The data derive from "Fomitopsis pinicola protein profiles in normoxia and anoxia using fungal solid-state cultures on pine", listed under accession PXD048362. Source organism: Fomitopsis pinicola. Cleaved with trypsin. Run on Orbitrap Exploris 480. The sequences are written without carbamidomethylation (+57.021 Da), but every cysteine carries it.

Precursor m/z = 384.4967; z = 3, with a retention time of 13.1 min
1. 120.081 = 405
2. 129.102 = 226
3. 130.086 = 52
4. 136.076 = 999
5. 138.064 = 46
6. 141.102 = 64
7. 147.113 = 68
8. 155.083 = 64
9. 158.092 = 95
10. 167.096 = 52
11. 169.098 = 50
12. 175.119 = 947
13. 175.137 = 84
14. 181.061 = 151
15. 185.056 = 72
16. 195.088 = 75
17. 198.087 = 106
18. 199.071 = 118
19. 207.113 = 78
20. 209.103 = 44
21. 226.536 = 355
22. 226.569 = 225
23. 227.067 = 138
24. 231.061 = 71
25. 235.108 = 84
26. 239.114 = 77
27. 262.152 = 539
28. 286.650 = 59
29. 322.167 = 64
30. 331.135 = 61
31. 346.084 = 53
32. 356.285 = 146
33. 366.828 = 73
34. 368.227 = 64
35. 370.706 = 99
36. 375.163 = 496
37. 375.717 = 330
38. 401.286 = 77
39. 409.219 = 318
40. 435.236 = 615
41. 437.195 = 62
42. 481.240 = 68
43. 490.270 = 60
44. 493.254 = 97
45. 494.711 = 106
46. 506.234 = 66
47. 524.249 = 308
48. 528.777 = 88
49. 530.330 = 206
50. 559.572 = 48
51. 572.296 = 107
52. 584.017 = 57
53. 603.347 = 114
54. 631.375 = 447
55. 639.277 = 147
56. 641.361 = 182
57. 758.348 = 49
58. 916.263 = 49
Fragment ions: 175.12 [y1], 435.24 [y3], 572.30 [y4], 286.65 [y4++], 322.17 [y5++], 758.35 [y6], 437.20 [y7++], 494.71 [y8++], 158.09 [y1-NH3], 136.08 [immonium Y]
Candidates, best first:
1) YDDDAHPYR (confidence 99%)
Mods: none
Calculated mass: 1150.4680 Da
Precursor error: +0.3 ppm
Share of listed intensity explained: 31%
Protein match: AB hydrolase-1 domain-containing protein (FOMPIDRAFT_93907, S8EWU6)
Residues: 84-92
Neutral mass: 1150.468 Da